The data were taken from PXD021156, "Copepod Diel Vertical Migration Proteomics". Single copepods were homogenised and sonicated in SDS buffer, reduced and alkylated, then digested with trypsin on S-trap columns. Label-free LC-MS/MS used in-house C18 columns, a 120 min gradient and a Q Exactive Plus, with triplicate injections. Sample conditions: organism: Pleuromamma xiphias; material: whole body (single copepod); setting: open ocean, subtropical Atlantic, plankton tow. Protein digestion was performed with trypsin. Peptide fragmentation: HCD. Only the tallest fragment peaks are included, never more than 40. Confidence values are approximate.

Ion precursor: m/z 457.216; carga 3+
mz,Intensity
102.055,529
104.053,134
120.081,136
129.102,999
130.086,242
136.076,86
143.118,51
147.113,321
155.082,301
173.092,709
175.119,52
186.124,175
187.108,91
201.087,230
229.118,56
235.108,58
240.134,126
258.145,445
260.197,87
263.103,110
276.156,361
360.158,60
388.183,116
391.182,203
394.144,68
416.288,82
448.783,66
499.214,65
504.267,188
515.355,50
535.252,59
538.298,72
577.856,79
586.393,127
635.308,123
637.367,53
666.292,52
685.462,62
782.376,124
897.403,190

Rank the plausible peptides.
AESGKDFMLDEK, probability 99%

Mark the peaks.
y1 +K	147.113
y2 +E	276.156
y3 +D	391.182
y4 +L	504.267
y5 +M	635.308
y6 +F	782.376
y7 +D	897.403
b2 +AE	201.087
y1-H2O	129.102
y1-NH3	130.086
y2-H2O	258.145
a2	173.092
int(GK)	186.124
int(LD)	229.118
int(DF-CO)	235.108
int(DF)	263.103
int(MLD)	360.158
int(SGKD)	388.183
int(DFM)	394.144
immonium E	102.055
immonium M	104.053
immonium F	120.081